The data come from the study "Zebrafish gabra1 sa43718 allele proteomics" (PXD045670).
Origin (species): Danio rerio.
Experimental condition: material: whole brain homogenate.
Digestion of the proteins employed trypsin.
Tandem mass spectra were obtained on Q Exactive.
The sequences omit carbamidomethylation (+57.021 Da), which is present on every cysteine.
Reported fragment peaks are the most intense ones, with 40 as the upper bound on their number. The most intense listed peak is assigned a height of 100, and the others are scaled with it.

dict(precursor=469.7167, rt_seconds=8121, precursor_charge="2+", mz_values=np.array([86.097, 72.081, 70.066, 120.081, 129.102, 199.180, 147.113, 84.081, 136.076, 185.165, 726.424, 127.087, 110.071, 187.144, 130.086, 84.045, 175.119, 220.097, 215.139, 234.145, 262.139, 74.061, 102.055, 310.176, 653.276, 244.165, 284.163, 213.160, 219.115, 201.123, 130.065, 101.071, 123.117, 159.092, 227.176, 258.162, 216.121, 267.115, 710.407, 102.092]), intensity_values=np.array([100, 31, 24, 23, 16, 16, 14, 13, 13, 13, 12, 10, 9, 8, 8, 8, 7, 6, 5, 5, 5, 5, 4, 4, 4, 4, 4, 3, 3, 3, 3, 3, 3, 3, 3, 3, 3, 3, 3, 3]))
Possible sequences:
1) VWFEDDK (98%)
PTMs: none
Error: +0.7 ppm
Intensity explained: 32%
Bond coverage: 3 of 6
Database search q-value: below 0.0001
Precursor neutral mass: 937.419 Da
Identified fragments: immonium V = 72.08; immonium E-H2O = 84.05; immonium K-NH3 = 84.08; immonium E = 102.06; immonium F = 120.08; y1-H2O = 129.10; y1-NH3 = 130.09; y1 = 147.11; immonium W = 159.09; a2 = 258.16; y2 = 262.14; y5 = 653.28